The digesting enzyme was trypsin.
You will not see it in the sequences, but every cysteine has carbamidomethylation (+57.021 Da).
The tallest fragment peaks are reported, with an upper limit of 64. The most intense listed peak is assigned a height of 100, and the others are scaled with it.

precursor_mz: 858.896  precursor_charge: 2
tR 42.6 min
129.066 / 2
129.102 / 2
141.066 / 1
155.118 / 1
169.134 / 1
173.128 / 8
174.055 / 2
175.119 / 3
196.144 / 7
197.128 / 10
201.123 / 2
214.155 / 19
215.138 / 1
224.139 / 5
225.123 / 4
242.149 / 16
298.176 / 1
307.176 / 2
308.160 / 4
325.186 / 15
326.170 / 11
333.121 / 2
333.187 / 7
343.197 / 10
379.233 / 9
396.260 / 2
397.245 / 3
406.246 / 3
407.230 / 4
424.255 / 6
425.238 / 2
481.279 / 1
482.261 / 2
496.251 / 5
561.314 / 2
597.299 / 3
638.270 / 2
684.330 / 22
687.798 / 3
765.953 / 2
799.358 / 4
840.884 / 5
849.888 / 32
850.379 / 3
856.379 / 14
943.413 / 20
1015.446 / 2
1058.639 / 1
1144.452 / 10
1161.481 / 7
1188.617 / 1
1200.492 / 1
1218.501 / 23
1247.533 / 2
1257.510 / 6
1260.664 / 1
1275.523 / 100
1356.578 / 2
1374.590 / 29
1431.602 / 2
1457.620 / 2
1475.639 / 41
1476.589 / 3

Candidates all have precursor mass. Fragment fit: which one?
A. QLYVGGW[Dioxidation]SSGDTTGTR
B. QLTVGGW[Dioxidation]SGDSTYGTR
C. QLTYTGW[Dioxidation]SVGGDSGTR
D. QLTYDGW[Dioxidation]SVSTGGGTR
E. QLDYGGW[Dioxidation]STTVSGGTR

Candidate B: QLTVGGW[Dioxidation]SGDSTYGTR. Matched b and y ions: 5 for A, 17 for B, 7 for C, 7 for D and 4 for E.

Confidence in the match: highly likely
Annotated peaks: 173.128 = int(TV-CO), 175.119 = y1, 197.128 = int(LT-H2O), 201.123 = int(TV), 214.155 = a2, 215.138 = int(LT), 224.139 = b2-H2O, 225.123 = b2-NH3, 242.149 = b2, 325.186 = b3-H2O, 326.170 = b3-NH3, 333.121 = int(GGW[Dioxidation]), 333.187 = y3, 343.197 = b3, 424.255 = b4-H2O, 425.238 = b4-NH3, 481.279 = b5-H2O, 482.261 = b5-NH3, 496.251 = y4, 597.299 = y5, 638.270 = y12++, 684.330 = y6, 687.798 = y13++, 799.358 = y7, 849.888 = prec-H2O++, 850.379 = prec-NH3++, 856.379 = y8, 943.413 = y9, 1015.446 = b10-H2O, 1144.452 = y10-NH3, 1161.481 = y10, 1200.492 = y11-H2O, 1218.501 = y11, 1257.510 = y12-H2O, 1275.523 = y12, 1356.578 = y13-H2O, 1374.590 = y13, 1457.620 = y14-H2O, 1475.639 = y14